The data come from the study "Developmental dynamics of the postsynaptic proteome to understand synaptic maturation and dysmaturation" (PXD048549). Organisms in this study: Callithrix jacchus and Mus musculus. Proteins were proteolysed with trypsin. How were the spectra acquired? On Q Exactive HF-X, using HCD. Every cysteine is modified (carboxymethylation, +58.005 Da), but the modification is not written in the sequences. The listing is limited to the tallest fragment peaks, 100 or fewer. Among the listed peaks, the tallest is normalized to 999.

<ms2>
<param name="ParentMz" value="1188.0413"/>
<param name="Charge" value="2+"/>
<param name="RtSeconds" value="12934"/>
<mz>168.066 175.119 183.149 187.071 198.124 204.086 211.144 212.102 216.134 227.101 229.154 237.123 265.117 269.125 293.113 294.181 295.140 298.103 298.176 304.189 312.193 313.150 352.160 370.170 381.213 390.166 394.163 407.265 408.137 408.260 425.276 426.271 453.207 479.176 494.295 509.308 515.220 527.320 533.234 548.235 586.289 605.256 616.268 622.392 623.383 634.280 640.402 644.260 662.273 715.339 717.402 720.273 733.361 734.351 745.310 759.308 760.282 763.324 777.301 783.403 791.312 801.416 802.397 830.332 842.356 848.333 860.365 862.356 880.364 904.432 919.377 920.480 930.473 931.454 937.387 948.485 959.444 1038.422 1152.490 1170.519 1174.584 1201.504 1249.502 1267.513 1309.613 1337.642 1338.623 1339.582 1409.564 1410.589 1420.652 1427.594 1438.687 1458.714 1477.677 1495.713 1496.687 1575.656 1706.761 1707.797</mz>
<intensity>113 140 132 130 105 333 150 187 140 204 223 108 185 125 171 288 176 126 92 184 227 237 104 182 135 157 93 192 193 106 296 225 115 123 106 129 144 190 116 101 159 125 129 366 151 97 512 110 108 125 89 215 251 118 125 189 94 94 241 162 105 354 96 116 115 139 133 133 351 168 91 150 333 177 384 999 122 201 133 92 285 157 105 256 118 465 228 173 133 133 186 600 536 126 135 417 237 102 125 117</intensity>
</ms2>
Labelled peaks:
| m/z | ion |
|---|---|
| 880.364 | y8 |
| 937.387 | y9 +G |
| 1201.504 | y11 +YT |
| 1427.594 | y13 +PE |
| 216.134 | b2 +KS |
| 426.271 | b4 +PL |
| 527.320 | b5 +T |
| 640.402 | b6 +I |
| 801.416 | b7 +C |
| 948.485 | b8 +F |
| 1174.584 | b10 +PE |
| 1337.642 | b11 +Y |
| 1438.687 | b12 +T |
| 1495.713 | b13 +G |
| 904.432 | b16++ +PNT |
| 862.356 | y8-H2O |
| 919.377 | y9-H2O |
| 198.124 | b2-H2O |
| 408.260 | b4-H2O |
| 509.308 | b5-H2O |
| 622.392 | b6-H2O |
| 623.383 | b6-NH3 |
| 783.403 | b7-H2O |
| 930.473 | b8-H2O |
| 931.454 | b8-NH3 |
| 183.149 | int. PL-CO |
| 187.071 | int. DA |
| 211.144 | int. PL |
| 212.102 | int. PN |
| 227.101 | int. PE |
| 237.123 | int. YT-CO |
| 265.117 | int. YT |
| 269.125 | int. GPN |
| 293.113 | int. EY |
| 294.181 | int. PLT-H2O |
| 295.140 | int. PNT-H2O |
| 298.176 | int. SPL |
| 312.193 | int. PLT |
| 313.150 | int. PNT |
| 370.170 | int. TGPN |
| 390.166 | int. PEY |
| 394.163 | int. EYT |
| 408.137 | int. YED |
| 425.276 | int. PLTI |
| 479.176 | int. YEDA |
| 548.235 | int. PEYTG |
| 586.289 | int. PLTIC |
| 605.256 | int. PNTYE |
| 733.361 | int. PLTICF |
Proposed peptide: KSPLTICFPEYTGPNTYEDAA
Certainty: 99%
Formula: C106H155N23O37S; Mass error: +0.2 ppm; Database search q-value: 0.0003; Protein's organism: Callithrix jacchus; Stretches of unproven order: K1-S2, P3-L4, P9-E10, P14-T16, Y17-A21